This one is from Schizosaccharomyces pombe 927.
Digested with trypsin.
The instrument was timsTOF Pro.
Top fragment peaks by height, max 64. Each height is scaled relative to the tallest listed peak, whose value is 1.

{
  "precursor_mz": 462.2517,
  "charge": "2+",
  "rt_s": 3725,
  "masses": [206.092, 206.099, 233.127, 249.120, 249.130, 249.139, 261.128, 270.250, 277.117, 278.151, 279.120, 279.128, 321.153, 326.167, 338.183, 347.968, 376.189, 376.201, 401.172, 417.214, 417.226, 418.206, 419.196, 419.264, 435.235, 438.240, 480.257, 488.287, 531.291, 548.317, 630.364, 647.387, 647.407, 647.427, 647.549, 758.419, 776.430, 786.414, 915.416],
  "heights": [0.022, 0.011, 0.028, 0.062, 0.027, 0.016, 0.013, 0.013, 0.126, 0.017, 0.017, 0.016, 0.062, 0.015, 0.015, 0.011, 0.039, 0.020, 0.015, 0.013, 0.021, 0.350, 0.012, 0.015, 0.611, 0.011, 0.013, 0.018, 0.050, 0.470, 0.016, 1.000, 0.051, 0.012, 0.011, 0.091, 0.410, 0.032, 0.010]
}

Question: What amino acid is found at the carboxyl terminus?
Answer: The residue is arginine (R).

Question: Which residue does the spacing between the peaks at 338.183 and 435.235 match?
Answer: Here the gap is 97.052, a match for proline (P) with its residue mass of 97.053.

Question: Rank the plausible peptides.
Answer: FEVIPYR
Conf.: almost certain

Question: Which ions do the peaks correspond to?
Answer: 249.12 -> a2, 277.12 -> b2, 321.15 -> y2-NH3, 338.18 -> y2, 376.19 -> b3, 417.23 -> y3-H2O, 418.21 -> y3-NH3, 435.24 -> y3, 531.29 -> y4-NH3, 548.32 -> y4, 630.36 -> y5-NH3, 647.39 -> y5, 758.42 -> y6-H2O, 776.43 -> y6

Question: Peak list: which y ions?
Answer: y2, y3, y4, y5 and y6.

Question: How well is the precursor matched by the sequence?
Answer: Taking 462.2529 as the calculated m/z, the error equals -2.6 ppm.